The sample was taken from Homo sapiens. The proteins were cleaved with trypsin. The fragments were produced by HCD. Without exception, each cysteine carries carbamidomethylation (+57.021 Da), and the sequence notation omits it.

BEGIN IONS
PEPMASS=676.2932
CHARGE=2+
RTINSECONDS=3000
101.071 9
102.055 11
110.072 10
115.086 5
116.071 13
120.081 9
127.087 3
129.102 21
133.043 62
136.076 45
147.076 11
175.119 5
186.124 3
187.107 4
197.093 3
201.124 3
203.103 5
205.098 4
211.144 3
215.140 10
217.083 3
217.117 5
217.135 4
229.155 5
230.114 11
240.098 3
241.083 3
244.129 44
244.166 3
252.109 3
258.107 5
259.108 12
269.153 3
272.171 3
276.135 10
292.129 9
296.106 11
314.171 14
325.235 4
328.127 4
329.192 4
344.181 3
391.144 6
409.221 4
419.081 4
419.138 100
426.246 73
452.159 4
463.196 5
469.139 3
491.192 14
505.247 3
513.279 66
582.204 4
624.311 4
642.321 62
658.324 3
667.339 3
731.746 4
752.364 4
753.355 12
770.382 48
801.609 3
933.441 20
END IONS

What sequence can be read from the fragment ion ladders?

The precursor m/z of 676.2932 at charge 2+ translates to a neutral mass of 1350.572 Da.

y ladder, read from the C-terminal end, beginning with water plus a proton (19.018):
y1 175.119: +156.101 = R
y2 272.171: +97.052 = P
y3 329.192: +57.021 = G
y4 426.246: +97.054 = P
y5 513.279: +87.033 = S
y6 642.321: +129.042 = E
y7 770.382: +128.061 = Q
y8 933.441: +163.059 = Y
Last y -> MH+ (whole peptide): 418.14 = an unassigned stretch

In the b series, reading runs from the N-terminus and begins at a proton (1.007):
b2 259.108: +258.101 = a mass that would fit E + E
b3 419.138: +160.030 = C(+57.02)
b4 582.204: +163.066 = Y

Together the steps give <258.101>CYQESPGPR, with each open stretch written as its mass.

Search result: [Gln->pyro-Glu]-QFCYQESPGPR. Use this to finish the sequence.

258.101: [Gln->pyro-Glu]-QF, 258.100 by calculation
The peptide's calculated mass is 1350.566 Da.

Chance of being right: 99%
Peak assignments: {"immonium Q": 101.071, "immonium E": 102.055, "immonium F": 120.081, "immonium C(cam)": 133.043, "immonium Y": 136.076, "y1": 175.119, "internal-ES": 217.083, "internal-QE-28": 230.114, "internal-QE-18": 240.098, "internal-QE": 258.107, "b2": 259.108, "y2": 272.171, "internal-YQ": 292.129, "y3": 329.192, "a3": 391.144, "y4-17": 409.221, "b3": 419.138, "y4": 426.246, "internal-CYQ": 452.159, "y5": 513.279, "b4": 582.204, "y6-18": 624.311, "y6": 642.321, "y7-18": 752.364, "y7-17": 753.355, "y7": 770.382, "y8": 933.441}